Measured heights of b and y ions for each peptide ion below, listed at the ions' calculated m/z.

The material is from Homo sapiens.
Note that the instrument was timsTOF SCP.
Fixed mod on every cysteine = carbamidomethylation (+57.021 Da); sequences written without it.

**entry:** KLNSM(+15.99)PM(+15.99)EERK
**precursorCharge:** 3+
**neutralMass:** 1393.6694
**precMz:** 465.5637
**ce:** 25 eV
mz  Relative intensity  Annotation
303.21  81  y2
403.20  66  y6++
443.26  44  b4
520.23  92  y8++
561.30  57  y4
577.25  100  y9++
590.30  36  b5
633.79  38  y10++
805.39  30  y6
//

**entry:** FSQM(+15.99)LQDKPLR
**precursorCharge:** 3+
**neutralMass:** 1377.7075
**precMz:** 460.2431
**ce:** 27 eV
mz  Relative intensity  Annotation
363.17  55  b3
385.26  59  y3
435.26  67  y7++
508.78  45  y8++
513.35  37  y4
572.81  56  y9++
616.33  56  y10++
623.29  47  b5
628.38  100  y5
756.44  17  y6
869.52  34  y7
1016.56  37  y8
//

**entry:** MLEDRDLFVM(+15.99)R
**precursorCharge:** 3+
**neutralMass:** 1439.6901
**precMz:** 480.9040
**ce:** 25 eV
mz  Relative intensity  Annotation
245.13  63  b2
380.67  78  b6++
421.22  55  y3
534.27  85  y8++
568.29  19  y4
598.79  79  y9++
655.33  100  y10++
681.38  45  y5
760.33  41  b6
//

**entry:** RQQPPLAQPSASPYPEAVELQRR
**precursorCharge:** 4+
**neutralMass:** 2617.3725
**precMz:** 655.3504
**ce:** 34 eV
mz  Relative intensity  Annotation
304.17  75  b5++
396.23  77  b7++
413.23  37  b3
460.26  38  b8++
510.28  69  b4
549.31  77  y9++
552.30  35  b10++
630.84  55  y10++
679.36  44  y11++
679.86  49  b13++
720.42  64  b6
722.88  76  y12++
758.40  33  y13++
791.45  27  b7
801.92  43  y14++
850.44  50  y15++
919.51  100  b8
949.99  64  y17++
//

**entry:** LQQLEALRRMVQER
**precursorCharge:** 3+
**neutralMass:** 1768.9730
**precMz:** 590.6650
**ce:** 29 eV
mz  Relative intensity  Annotation
242.15  100  b2
304.16  46  y2
370.21  40  b3
487.77  90  y7++
579.83  50  y9++
612.34  58  b5
644.35  54  y10++
700.89  46  y11++
764.92  60  y12++
828.95  57  y13++
//

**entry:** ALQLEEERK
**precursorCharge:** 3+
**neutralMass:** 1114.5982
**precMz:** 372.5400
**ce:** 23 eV
mz  Relative intensity  Annotation
281.15  40  y4++
303.21  49  y2
402.22  58  y6++
432.26  100  y3
466.25  53  y7++
485.25  46  b8++
522.79  76  y8++
561.30  62  y4
690.34  81  y5
803.43  57  y6
931.48  34  y7
//